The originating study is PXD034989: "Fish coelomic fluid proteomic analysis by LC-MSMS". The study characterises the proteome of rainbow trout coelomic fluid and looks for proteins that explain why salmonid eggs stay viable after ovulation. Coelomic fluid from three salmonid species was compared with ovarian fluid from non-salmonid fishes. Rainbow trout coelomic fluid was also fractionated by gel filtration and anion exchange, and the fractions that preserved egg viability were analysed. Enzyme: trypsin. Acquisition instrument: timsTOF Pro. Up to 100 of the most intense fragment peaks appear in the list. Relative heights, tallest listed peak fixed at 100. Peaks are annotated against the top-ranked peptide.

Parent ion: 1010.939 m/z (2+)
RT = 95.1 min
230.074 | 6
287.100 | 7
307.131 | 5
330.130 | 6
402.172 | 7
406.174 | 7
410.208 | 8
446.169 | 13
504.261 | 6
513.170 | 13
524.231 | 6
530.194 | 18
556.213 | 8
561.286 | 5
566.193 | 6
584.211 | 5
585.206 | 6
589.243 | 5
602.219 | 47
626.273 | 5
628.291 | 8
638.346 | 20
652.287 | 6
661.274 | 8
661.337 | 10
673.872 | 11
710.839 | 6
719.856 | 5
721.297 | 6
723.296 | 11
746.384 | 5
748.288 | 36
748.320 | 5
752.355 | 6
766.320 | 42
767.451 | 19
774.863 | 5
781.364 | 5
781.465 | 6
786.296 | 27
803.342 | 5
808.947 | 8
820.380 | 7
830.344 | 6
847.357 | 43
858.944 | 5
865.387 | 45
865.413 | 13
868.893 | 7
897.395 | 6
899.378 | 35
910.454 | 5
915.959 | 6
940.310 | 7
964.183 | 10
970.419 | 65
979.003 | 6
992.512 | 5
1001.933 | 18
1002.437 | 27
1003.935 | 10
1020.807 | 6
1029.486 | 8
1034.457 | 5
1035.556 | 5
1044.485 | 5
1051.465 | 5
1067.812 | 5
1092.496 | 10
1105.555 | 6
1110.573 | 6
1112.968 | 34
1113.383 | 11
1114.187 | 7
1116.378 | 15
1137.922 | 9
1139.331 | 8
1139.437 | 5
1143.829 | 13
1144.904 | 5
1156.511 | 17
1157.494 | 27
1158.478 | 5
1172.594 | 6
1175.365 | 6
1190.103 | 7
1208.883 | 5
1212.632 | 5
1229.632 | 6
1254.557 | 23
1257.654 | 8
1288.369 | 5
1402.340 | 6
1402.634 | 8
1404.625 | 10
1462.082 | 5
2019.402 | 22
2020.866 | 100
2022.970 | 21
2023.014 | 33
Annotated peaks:
m/z 524.231: y4
m/z 786.296: y6
m/z 899.378: y7
m/z 970.419: y8
m/z 1156.511: y9
m/z 628.291: y10++
m/z 1402.634: y11
m/z 230.074: b2
m/z 287.100: b3
m/z 766.320: b8
m/z 865.387: b9
m/z 1051.465: b10
m/z 1092.496: y9-CH4SO
m/z 530.194: b6-H2O
m/z 602.219: b7-NH3
m/z 748.320: b8-H2O
m/z 847.357: b9-H2O
m/z 1034.457: b10-NH3
m/z 1001.933: p-H2O++
m/z 1002.437: p-NH3++
m/z 2020.866: p
m/z 504.261: int(AFVW)
Possible identities: {"DNGFGGAFVWALDM[Oxidation]DDFK": "99%"}
Formula: C92H125N21O29S
Calculated monoisotopic mass: 2019.8673 Da
Matched intensity: 43%
Bonds covered: 9 of 17
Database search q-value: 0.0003
Protein match: chitinase (LOC116043514, A0A8D0AGS5)
Residues: 349-366
Measured neutral mass: 2019.863 Da
Stretches of unproven order: D1-N2, F4-A7, D13-M14, D15-K18